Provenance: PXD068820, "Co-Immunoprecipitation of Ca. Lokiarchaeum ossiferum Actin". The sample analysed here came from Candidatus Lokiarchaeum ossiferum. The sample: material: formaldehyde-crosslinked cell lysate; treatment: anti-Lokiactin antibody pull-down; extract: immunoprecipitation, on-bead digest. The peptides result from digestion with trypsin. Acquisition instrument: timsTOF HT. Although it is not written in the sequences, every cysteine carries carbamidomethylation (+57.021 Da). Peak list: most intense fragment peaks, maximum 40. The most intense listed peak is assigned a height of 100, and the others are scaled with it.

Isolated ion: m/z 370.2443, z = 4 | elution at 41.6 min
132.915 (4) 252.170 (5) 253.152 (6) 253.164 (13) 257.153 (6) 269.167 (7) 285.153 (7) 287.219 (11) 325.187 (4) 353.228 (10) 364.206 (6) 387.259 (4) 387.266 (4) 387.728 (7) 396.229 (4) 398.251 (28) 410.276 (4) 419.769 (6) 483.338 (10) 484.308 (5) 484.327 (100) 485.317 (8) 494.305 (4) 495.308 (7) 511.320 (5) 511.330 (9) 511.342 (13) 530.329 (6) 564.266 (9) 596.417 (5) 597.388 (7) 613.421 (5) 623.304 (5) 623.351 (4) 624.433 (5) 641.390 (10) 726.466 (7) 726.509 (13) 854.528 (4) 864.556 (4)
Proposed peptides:
1) LRQLIELKPIVR, strong
Mods: none; Formula: C68H124N20O16; Precursor mass error: -1.6 ppm; Intensity explained: 44%; Bond coverage: 4 of 11; From protein: phosphoenolpyruvate mutase (NEF87_004219, A0ABY6HWM8); Protein positions: 148-159; Taxon: Candidatus Lokiarchaeum
Matched peaks: 253.164 = b2-NH3 | 387.266 = y3 | 398.251 = b3 | 483.338 = a4 | 484.327 = y4 | 494.305 = b4-NH3 | 511.330 = b4